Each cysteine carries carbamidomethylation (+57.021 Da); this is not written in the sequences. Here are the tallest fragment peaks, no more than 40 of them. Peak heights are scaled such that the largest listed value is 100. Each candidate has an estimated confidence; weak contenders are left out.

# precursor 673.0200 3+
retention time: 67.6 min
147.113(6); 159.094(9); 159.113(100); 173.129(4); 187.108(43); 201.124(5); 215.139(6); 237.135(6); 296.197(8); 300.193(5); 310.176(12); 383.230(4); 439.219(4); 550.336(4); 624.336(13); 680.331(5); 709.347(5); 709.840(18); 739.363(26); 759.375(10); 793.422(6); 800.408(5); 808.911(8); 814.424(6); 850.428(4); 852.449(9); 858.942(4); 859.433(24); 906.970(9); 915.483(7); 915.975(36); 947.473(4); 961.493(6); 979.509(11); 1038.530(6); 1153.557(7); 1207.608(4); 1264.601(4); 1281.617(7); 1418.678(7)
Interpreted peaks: {"y1": 147.113, "y2": 310.176, "y3": 439.219, "y5": 624.336, "y6": 739.363, "y7": 852.449, "y8": 1038.530, "y9": 1153.557, "y10": 1281.617, "y11": 1418.678, "y11++": 709.840, "y12++": 759.375, "y13++": 808.911, "y14++": 859.433, "y15++": 915.975, "b2": 187.108, "b3": 300.193, "y10-NH3": 1264.601, "y14-H2O++": 850.428, "y15-H2O++": 906.970, "b4-H2O": 383.230, "a2": 159.113, "int TV-CO": 173.129, "int TV": 201.124, "int LT": 215.139, "int VH": 237.135, "imm. W": 159.094}
Peptide: SVLTVVHQDWLN(+0.98)GKEYK
Reliability: confident, 99%
Mods: deamidation on N12; Calculated monoisotopic mass: 2016.0316 Da; Intensity explained: 84%; Cleavages seen: 14 of 16; Protein match: Immunoglobulin heavy constant gamma 2 (IGHG2, P01859); Protein positions: 183-199; Protein's organism: Homo sapiens; Observed mass: 2016.038 Da

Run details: Material from Homo sapiens was analysed. Conditions of this sample: material: serum antibodies; clinical group: pemphigus; extract: desmoglein affinity-purified (bound) fraction; method: LC-MS/MS, Q Exactive Plus. For these spectra the fragmentation method was HCD.